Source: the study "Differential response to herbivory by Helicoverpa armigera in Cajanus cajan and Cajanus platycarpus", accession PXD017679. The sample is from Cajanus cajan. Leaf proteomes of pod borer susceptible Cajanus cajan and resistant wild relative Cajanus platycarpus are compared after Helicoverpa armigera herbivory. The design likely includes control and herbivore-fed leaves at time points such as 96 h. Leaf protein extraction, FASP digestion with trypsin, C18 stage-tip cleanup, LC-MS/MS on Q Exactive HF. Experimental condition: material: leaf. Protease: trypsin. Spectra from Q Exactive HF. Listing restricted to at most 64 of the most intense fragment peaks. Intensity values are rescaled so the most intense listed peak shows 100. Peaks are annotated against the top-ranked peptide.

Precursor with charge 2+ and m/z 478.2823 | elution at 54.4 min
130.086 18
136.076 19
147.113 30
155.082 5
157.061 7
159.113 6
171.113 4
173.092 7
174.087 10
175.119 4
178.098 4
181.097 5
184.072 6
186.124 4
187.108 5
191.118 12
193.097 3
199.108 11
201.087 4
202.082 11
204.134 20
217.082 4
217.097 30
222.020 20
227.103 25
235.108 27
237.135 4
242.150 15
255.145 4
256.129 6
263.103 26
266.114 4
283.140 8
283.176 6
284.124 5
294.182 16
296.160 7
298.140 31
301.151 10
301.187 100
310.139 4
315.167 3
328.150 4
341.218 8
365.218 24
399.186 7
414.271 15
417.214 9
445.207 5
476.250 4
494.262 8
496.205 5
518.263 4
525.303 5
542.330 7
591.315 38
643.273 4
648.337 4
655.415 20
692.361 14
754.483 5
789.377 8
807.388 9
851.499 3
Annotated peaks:
  147.11 y1
  204.13 y2
  301.19 y3
  414.27 y4
  542.33 y5
  655.42 y6
  754.48 y7
  202.08 b2
  301.15 b3
  130.09 y1-NH3
  186.12 y2-H2O
  187.11 y2-NH3
  283.18 y3-H2O
  525.30 y5-NH3
  184.07 b2-H2O
  283.14 b3-H2O
  284.12 b3-NH3
  174.09 a2
  341.22 internal VLQ
Candidates, best first:
#1 NSVLQIPGK: 99%
Modifications: none
Molecular formula: C42H74N12O13
Theoretical neutral mass: 954.5498 Da
Matched intensity: 38%
Backbone bonds with an ion: 7 of 8
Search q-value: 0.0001
Observed mass: 954.550 Da
Probable co-eluting peptide: FDTPEAFK, 2+, precursor 477.73. Ions: b2 263.10, y2 294.18, y3 365.22, y4 494.26, y5 591.32, y6 692.36, y7 807.39